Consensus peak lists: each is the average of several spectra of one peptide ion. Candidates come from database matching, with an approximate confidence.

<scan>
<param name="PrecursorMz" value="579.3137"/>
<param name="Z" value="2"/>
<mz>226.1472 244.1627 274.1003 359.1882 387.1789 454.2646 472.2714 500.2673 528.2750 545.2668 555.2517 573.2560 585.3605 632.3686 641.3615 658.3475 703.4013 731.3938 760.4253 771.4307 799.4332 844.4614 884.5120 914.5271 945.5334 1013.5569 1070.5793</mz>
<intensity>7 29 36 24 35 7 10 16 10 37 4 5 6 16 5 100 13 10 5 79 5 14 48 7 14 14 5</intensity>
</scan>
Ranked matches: {"SGELILWDPK": "99%"}
Mods: none | Formula: C54H84N12O16 | Calculated mass: 1156.6128 Da | Backbone bonds with an ion: 8 of 9
Fragment ions:
y2 244.1627
y3 359.1882
y4 545.2668
y5 658.3475
y6 771.4307
y7 884.5120
y8 1013.5569
y9 1070.5793
b3 274.1003
b4 387.1789
b5 500.2673
b7 799.4332
a5 472.2714
internal ILWD 528.2750

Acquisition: The sample was prepared from Zea mays. These are CID spectra.